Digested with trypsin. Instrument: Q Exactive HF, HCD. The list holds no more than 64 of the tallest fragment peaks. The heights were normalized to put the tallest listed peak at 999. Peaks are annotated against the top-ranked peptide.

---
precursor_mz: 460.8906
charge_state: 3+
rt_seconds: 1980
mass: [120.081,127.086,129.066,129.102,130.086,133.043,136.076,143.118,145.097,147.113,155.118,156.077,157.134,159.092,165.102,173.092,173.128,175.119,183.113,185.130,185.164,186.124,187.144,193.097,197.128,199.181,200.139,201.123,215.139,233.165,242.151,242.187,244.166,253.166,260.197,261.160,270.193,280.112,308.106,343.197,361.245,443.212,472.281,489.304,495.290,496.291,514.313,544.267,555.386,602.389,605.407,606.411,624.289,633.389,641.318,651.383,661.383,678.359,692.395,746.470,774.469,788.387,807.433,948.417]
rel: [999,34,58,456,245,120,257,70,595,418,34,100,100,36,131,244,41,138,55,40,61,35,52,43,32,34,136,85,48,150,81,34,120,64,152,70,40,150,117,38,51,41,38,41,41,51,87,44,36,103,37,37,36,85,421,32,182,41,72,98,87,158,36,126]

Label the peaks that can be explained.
{"y1 +R": 175.119, "y4 +THM": 544.267, "y5 +P": 641.318, "y6 +F": 788.387, "y7 +C[Carbamidomethyl]": 948.417, "b2 +TA": 173.092, "y5-NH3": 624.289, "a2": 145.097, "immonium F": 120.081, "immonium C(cam)": 133.043}

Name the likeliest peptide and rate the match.
TALFC[Carbamidomethyl]FPTHMR
Confidence: very high, 99%

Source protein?
Scavenger receptor cysteine-rich domain-containing protein DMBT1 (A0A8V0XCF9), residues 1034 to 1044; it is shared, with other genes numbering 1.